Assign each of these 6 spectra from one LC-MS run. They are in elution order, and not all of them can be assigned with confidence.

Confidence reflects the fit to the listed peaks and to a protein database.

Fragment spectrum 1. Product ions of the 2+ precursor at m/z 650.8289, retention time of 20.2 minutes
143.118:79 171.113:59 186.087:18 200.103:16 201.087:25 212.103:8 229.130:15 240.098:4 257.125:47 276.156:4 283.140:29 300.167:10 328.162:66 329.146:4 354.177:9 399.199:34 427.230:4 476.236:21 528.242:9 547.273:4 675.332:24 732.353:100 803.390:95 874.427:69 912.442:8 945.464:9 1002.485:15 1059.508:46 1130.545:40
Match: AVAGGAAAGGAAAEEK (secure)
Marked peaks: 276.156 -> y2; 476.236 -> y4; 547.273 -> y5; 675.332 -> y7; 732.353 -> y8; 803.390 -> y9; 874.427 -> y10; 945.464 -> y11; 1002.485 -> y12; 1059.508 -> y13; 1130.545 -> y14; 171.113 -> b2; 427.230 -> b6; 143.118 -> a2; 186.087 -> internal AGG; 200.103 -> internal GAA; 201.087 -> internal AE; 257.125 -> internal AGGA

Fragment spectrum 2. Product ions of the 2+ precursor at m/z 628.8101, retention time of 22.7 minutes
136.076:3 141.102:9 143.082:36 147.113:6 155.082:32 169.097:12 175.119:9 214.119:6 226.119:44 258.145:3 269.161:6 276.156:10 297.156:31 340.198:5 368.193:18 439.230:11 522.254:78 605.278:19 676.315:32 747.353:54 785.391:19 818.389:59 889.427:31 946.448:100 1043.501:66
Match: AAAPGAAAAAEEEK (secure)
Marked peaks: 147.113 -> y1; 276.156 -> y2; 605.278 -> y5; 676.315 -> y6; 747.353 -> y7; 818.389 -> y8; 889.427 -> y9; 946.448 -> y10; 1043.501 -> y11; 522.254 -> y11++; 143.082 -> b2; 214.119 -> b3; 368.193 -> b5; 439.230 -> b6; 258.145 -> y2-H2O; 340.198 -> a5; 141.102 -> internal AP-CO; 155.082 -> internal PG; 169.097 -> internal AP; 226.119 -> internal APG; 297.156 -> internal AAPG

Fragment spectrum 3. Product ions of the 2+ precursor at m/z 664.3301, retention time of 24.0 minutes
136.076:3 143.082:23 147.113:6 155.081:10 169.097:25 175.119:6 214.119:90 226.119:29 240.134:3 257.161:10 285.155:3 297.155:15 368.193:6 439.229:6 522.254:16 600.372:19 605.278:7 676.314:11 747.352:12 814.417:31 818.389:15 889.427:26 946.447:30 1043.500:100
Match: AAAAPGAAAAAEEEK (secure)
Marked peaks: 147.113 -> y1; 605.278 -> y5; 676.314 -> y6; 747.352 -> y7; 818.389 -> y8; 889.427 -> y9; 946.447 -> y10; 1043.500 -> y11; 522.254 -> y11++; 143.082 -> b2; 214.119 -> b3; 285.155 -> b4; 439.229 -> b6; 257.161 -> a4; 155.081 -> internal PG; 169.097 -> internal AP; 226.119 -> internal APG; 240.134 -> internal AAP; 297.155 -> internal AAPG; 368.193 -> internal PGAAA

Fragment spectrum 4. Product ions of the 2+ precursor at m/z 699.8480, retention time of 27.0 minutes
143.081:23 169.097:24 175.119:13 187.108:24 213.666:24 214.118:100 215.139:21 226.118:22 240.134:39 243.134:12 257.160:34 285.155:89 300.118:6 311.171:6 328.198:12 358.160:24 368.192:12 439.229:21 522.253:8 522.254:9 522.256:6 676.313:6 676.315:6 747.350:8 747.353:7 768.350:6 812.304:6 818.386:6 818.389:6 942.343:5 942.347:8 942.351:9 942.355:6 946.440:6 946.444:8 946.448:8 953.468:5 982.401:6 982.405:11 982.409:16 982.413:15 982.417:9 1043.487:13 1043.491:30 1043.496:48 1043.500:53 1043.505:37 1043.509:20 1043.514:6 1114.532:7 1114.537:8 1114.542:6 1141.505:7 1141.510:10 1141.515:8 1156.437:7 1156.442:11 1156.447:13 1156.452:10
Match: AAAAAPGAAAAAEEEK (secure)
Marked peaks: 676.315 -> y6; 747.353 -> y7; 818.389 -> y8; 946.448 -> y10; 1043.500 -> y11; 522.254 -> y11++; 1114.537 -> y12; 143.081 -> b2; 214.118 -> b3; 285.155 -> b4; 257.160 -> a4; 226.118 -> internal APG; 240.134 -> internal AAP; 311.171 -> internal AAAP; 368.192 -> internal PGAAA; 439.229 -> internal PGAAAA

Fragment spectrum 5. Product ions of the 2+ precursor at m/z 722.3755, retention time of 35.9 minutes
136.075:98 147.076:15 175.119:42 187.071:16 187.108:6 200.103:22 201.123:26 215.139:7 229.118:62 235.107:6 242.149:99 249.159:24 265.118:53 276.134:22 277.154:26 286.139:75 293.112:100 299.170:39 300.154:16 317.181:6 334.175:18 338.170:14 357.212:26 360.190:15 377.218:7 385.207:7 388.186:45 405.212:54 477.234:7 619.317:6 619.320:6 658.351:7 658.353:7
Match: IDANWRIPDGTGK with an M+1 precursor (uncertain)
Marked peaks: 477.234 -> y5; 229.118 -> b2; 300.154 -> b3; 187.108 -> y2-NH3; 201.123 -> a2

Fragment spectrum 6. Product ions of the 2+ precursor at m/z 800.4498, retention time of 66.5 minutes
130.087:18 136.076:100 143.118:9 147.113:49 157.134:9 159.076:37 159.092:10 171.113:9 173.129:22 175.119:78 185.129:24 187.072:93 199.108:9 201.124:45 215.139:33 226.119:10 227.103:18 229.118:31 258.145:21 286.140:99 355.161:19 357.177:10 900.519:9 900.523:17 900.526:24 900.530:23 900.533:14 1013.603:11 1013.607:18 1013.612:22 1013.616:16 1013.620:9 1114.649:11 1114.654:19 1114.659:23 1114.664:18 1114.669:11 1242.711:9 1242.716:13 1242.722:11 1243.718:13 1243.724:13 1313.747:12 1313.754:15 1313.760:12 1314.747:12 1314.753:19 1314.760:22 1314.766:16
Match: DAVAQTIGNLRLAEK with an M+1 precursor (secure)
Marked peaks: 147.113 -> y1; 900.526 -> y8; 1013.612 -> y9; 1114.659 -> y10; 1242.716 -> y11; 1313.754 -> y12; 187.072 -> b2; 286.140 -> b3; 357.177 -> b4; 130.087 -> y1-NH3; 159.076 -> a2; 258.145 -> a3; 1243.718 -> y11 13C; 1243.724 -> y11 13C; 1314.747 -> y12 13C; 1314.753 -> y12 13C

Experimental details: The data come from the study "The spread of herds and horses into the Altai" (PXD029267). Ancient human dental calculus from Bronze and Iron Age burials was analysed by shotgun proteomics to detect dietary (dairy) proteins and their animal sources over time. Samples span the Early Bronze Age to the Late Iron Age, and some individuals were extracted twice with different protocols. Cleaved with trypsin. Instrument | Q Exactive HF.